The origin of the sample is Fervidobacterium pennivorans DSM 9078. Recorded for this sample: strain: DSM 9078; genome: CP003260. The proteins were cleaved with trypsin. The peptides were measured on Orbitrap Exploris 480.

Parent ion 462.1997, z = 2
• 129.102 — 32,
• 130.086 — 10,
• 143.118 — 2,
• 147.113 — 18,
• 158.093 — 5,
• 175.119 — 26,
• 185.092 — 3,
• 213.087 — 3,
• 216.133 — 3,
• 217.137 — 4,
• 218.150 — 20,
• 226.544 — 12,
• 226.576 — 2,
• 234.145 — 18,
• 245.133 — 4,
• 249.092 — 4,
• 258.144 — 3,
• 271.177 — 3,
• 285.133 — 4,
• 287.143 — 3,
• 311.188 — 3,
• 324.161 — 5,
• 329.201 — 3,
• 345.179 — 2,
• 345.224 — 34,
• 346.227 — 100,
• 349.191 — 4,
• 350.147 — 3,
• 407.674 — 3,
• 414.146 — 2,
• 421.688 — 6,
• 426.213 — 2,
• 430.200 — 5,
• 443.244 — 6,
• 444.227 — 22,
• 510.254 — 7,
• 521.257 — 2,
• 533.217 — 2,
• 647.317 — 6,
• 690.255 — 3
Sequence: M(ox)EHFESK (almost certain, 99%)
PTMs: oxidation on M1; Calculated monoisotopic mass: 922.3855 Da; Precursor mass error: -0.7 ppm; Intensity explained: 30%; Cleavages seen: 4 of 6; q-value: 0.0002; Taxon: Fervidobacterium pennivorans; Observed mass: 922.385 Da
Peak identities: {"y1-H2O": 129.10, "y1": 147.11, "y2": 234.15, "y1-NH3": 130.09, "y4": 510.25, "y5": 647.32, "precursor-CH4SO^2+": 430.20, "y5^2+": 324.16, "a2": 249.09, "y2-H2O": 216.13, "b5": 690.26, "b3-CH4SO": 350.15, "b2-CH4SO": 213.09, "b3": 414.15, "y3-H2O": 345.18}